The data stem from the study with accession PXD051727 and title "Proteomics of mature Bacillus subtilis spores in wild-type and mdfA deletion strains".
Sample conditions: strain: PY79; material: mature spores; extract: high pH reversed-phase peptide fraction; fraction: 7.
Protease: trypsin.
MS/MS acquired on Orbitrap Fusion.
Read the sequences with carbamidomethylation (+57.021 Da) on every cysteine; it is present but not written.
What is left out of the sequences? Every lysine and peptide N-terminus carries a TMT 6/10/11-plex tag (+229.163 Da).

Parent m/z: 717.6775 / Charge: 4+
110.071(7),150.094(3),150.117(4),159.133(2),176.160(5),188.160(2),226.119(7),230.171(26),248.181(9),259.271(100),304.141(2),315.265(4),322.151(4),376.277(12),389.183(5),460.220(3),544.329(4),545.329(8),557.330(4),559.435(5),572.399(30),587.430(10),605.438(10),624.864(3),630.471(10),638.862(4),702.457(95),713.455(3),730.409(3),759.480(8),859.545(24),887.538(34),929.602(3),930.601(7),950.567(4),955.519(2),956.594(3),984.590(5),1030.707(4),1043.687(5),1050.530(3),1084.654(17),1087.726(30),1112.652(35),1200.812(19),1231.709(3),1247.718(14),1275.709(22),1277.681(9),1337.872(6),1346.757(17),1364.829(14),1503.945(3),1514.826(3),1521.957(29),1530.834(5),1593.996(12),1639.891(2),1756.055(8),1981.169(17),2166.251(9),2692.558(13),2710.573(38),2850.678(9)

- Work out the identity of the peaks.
  110.071 is imm. H, 226.119 is int QP, 230.171 is whole tag, 304.141 is int PSH-H2O, 322.151 is int PSH, 376.277 is y1, 389.183 is int PQY, 460.220 is int PQYA, 559.435 is a1, 572.399 is y3, 587.430 is b1, 702.457 is b2, 759.480 is b3, 859.545 is a4, 887.538 is b4, 956.594 is a5, 984.590 is b5, 1030.707 is y5, 1084.654 is a6, 1087.726 is y6, 1112.652 is b6, 1200.812 is y7, 1247.718 is a7, 1275.709 is b7, 1337.872 is y8, 1346.757 is b8, 1503.945 is y10-H2O, 1521.957 is y10, 1530.834 is b10, 1756.055 is y12, 1981.169 is y14, 2166.251 is y16

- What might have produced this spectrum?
  1) KN[+0.9840]GQPQYAPSHLGTKPVK, high

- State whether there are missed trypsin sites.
  1 missed: after K1.